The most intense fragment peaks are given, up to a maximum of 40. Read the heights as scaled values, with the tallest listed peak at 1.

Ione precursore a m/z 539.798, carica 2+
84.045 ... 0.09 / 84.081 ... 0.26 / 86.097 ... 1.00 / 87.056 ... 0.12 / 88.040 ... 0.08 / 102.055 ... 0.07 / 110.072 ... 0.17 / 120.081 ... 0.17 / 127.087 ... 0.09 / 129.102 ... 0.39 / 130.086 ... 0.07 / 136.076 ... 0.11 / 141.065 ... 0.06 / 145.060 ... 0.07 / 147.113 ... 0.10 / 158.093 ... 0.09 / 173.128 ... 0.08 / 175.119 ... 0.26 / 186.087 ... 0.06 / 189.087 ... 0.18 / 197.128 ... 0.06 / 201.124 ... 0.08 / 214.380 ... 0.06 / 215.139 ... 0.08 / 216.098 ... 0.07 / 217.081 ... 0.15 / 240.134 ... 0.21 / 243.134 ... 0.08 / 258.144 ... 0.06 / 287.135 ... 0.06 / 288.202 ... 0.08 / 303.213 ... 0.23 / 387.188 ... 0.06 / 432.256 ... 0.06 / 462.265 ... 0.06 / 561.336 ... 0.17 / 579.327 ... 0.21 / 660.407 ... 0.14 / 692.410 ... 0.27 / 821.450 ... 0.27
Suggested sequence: GSLELFEKR (0.99)
Modifications: none; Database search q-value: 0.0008; Taxon: Dreissena polymorpha; Measured neutral mass: 1077.581 Da
Fragment annotation: {"84.045": "Imm-E-18", "84.081": "Imm-K-17", "86.097": "Imm-L/I", "102.055": "Imm-E", "120.081": "Imm-F", "145.060": "b2", "158.093": "y1-17", "173.128": "SL-28 internal", "175.119": "y1", "201.124": "SL internal", "215.139": "LE-28 internal", "240.134": "b3-18", "243.134": "LE internal", "258.144": "b3", "303.213": "y2", "387.188": "b4", "432.256": "y3", "579.327": "y4", "692.410": "y5", "821.450": "y6"}

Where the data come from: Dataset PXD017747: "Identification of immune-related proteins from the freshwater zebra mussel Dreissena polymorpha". Taxonomy: Dreissena polymorpha. Protease: trypsin. Acquired on Q Exactive HF.